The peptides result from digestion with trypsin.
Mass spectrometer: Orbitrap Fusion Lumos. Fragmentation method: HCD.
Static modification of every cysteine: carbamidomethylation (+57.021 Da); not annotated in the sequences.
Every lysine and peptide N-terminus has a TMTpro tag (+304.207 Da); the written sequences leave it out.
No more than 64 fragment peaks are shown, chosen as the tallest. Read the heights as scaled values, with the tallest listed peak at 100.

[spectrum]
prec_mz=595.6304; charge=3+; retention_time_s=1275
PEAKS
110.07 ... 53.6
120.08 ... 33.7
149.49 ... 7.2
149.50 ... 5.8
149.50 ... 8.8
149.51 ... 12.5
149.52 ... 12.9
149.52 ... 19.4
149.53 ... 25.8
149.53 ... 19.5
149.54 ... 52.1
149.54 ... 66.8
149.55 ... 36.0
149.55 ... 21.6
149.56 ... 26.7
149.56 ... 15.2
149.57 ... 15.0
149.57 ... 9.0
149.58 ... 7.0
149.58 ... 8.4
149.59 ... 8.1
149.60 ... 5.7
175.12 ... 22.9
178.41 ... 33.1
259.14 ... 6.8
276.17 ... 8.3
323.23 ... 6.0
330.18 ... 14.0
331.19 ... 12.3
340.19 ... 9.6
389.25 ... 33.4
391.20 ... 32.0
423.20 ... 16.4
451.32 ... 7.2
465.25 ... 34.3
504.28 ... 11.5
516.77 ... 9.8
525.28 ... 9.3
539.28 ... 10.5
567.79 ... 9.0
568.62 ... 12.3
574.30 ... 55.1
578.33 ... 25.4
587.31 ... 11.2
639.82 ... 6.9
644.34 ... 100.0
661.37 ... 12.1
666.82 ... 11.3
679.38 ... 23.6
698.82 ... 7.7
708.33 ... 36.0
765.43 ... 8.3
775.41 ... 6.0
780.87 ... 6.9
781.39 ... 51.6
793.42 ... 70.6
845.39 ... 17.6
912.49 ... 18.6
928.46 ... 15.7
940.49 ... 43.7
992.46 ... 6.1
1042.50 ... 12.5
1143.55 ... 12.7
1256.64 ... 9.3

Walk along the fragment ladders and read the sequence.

The precursor appears at m/z 595.6304 with charge 3+; its neutral mass is 1783.869 Da.

y series | from C-terminus | start H2O + H+ (19.018):
y1 175.12: +156.10 = R
y2 276.17: +101.05 = T
y3 389.25: +113.08 = L/I
y4 504.28: +115.03 = D
y6 708.33: +204.05 = a gap consistent with G + M(+15.99)
y7 845.39: +137.06 = H
y8 992.46: +147.07 = F
Intact peptide (MH+) less the final y ion: 792.42 = residues not identified by this step

b series read N-terminus first; origin at a proton (1.007):
b1 465.25: +464.24 = C(+57.02) with the terminal +304.21
b2 578.33: +113.08 = L/I
b3 679.38: +101.05 = T
b4 793.42: +114.04 = N
b5 940.49: +147.07 = F

Reading, N- to C-terminus: CLTNFH{204.05}DLTR (unresolved stretches are given as masses). Mass does not tell L from I, so L stands for either.

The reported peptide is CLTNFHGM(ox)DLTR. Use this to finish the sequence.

204.05: GM(ox), 204.057 by calculation
The peptide's calculated mass is 1783.867 Da.

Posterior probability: 0.99
Peak annotations: 175.12 (y1) | 276.17 (y2) | 389.25 (y3) | 504.28 (y4) | 708.33 (y6) | 845.39 (y7) | 423.20 (y7(2+)) | 992.46 (y8) | 465.25 (b1) | 578.33 (b2) | 679.38 (b3) | 793.42 (b4) | 940.49 (b5) | 539.28 (b6(2+)) | 567.79 (b7(2+)) | 698.82 (b9(2+)) | 259.14 (y2-NH3) | 587.31 (y5-CH4SO) | 644.34 (y6-CH4SO) | 781.39 (y7-CH4SO) | 391.20 (y7-CH4SO(2+)) | 928.46 (y8-CH4SO) | 1042.50 (y9-CH4SO) | 1143.55 (y10-CH4SO) | 1256.64 (y11-CH4SO) | 661.37 (b3-H2O) | 775.41 (b4-H2O) | 765.43 (a4) | 912.49 (a5) | 574.30 (prec-CH4SO(3+)) | 110.07 (imm H) | 120.08 (imm F)